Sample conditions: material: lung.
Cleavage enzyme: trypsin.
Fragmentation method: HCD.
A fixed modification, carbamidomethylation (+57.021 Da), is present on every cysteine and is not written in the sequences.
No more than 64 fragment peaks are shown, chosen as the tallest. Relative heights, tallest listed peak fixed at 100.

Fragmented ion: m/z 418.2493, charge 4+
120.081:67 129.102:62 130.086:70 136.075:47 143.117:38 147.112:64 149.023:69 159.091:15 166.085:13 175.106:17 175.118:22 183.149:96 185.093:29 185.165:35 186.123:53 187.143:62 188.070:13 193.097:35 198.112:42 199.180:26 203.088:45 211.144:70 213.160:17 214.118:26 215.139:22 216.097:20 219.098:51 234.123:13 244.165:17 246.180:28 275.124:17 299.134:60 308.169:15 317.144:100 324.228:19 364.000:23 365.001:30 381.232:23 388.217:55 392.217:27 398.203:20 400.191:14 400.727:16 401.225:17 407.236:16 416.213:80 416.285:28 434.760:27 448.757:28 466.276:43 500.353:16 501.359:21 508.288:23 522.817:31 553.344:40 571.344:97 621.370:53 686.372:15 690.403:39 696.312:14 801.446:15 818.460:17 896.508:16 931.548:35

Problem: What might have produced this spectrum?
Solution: TTNVLPLLQHHGLVK
Estimated probability: 99%

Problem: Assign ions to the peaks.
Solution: 129.102 (y1-H2O+), 130.086 (y1-NH3+), 147.112 (y1+), 175.106 (a2+), 185.093 (b2-H2O+), 246.180 (y2+), 299.134 (b3-H2O+), 308.169 (int. HGL), 317.144 (b3+), 324.228 (int. LPL), 381.232 (y10+++), 388.217 (a4+), 398.203 (b4-H2O+), 401.225 (y7-NH3++), 407.236 (int. HGLV), 416.213 (b4+), 416.285 (y4+), 466.276 (y8++), 522.817 (y9++), 553.344 (y5+), 571.344 (y10++), 690.403 (y6+), 818.460 (y7+), 931.548 (y8+)

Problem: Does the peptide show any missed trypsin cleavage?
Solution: Missed sites: 0.

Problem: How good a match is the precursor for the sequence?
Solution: With a calculated m/z of 418.2492, the error comes to +0.3 ppm.

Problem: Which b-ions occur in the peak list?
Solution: b3 and b4.